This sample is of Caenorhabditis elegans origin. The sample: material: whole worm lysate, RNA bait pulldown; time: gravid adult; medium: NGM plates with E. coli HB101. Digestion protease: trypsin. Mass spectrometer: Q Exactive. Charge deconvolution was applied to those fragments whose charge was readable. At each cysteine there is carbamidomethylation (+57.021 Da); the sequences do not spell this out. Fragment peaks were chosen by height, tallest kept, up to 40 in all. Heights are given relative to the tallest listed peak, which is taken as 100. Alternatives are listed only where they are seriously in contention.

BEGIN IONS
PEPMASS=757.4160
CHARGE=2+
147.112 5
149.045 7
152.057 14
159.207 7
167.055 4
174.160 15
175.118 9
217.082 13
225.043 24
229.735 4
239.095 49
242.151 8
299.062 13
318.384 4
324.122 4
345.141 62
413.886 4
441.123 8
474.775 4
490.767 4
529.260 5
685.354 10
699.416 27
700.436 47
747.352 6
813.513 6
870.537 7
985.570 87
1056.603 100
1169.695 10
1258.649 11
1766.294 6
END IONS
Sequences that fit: {"SEQLAN[Deamidated]GLPTTLIR": 0.99}
PTMs: deamidation on N6
Formula: C65H112N18O23
Share of listed intensity explained: 60%
Bond coverage: 8 of 13
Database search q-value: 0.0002
Organism: Caenorhabditis elegans
Observed mass: 1512.817 Da
Order taken from the database: S1-E2, P9-I13
Annotated peaks:
ion	m/z
y(1)	175.118
b(2)	217.082
int QL	242.151
b(3)	345.141
b(5)	529.260
y(6)	700.436
y(7)	813.513
y(8)	870.537
y(9)	985.570
y(10)	1056.603
y(11)	1169.695